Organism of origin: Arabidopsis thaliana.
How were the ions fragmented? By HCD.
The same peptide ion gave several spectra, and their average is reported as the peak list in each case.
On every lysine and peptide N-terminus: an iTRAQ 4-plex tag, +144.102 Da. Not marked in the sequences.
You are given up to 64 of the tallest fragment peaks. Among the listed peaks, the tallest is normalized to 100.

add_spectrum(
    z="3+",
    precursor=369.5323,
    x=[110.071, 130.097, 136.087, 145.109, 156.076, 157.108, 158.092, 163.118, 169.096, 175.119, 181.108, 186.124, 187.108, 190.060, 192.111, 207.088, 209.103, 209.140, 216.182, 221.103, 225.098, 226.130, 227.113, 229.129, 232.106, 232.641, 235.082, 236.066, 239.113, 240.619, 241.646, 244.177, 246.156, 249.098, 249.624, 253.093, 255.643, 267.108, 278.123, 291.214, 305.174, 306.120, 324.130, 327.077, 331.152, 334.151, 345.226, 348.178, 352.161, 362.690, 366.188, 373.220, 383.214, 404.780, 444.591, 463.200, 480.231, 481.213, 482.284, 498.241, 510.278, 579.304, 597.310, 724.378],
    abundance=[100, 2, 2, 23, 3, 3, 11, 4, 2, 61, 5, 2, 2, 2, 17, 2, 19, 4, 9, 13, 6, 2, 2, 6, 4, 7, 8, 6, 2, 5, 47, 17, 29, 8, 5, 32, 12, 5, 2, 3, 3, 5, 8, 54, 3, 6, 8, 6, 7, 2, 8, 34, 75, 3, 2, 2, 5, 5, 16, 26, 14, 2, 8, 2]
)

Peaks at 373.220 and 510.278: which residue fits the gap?
Here the gap is 137.058, a match for histidine (H) with its residue mass of 137.059.

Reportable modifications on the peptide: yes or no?
None to report.

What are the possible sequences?
VEHVDHAR
Conf.: confident
Competing matches: none found

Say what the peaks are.
110.071 (H immonium), 145.109 (tag ion), 157.108 (y1-H2O), 158.092 (y1-NH3), 175.119 (y1), 181.108 (HA-CO internal), 192.111 (y3²⁺), 209.103 (HA internal), 216.182 (a1), 225.098 (DH-CO internal), 229.129 (y2-NH3), 239.113 (EH-CO internal), 240.619 (y4-H2O²⁺), 244.177 (b1), 246.156 (y2), 249.098 (EH-H2O internal), 249.624 (y4²⁺), 253.093 (DH internal), 255.643 (b3²⁺), 267.108 (EH internal), 305.174 (b4²⁺), 324.130 (DHA internal), 345.226 (a2), 352.161 (HVD internal), 362.690 (b5²⁺), 366.188 (y3-NH3), 373.220 (b2), 383.214 (y3), 480.231 (y4-H2O), 481.213 (y4-NH3), 482.284 (a3), 498.241 (y4), 510.278 (b3), 579.304 (y5-H2O), 597.310 (y5), 724.378 (b5)

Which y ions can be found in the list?
y1, y2, y3, y4 and y5.

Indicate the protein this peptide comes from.
Monodehydroascorbate reductase 2 (MDAR2, Q93WJ8), residues 313 to 320 (shared; other genes: 1).

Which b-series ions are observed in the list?
b1, b2, b3, b4 and b5.

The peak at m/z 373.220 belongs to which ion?
The ion b2 accounts for m/z 373.220: the first 2 residues (VE), charge 1+.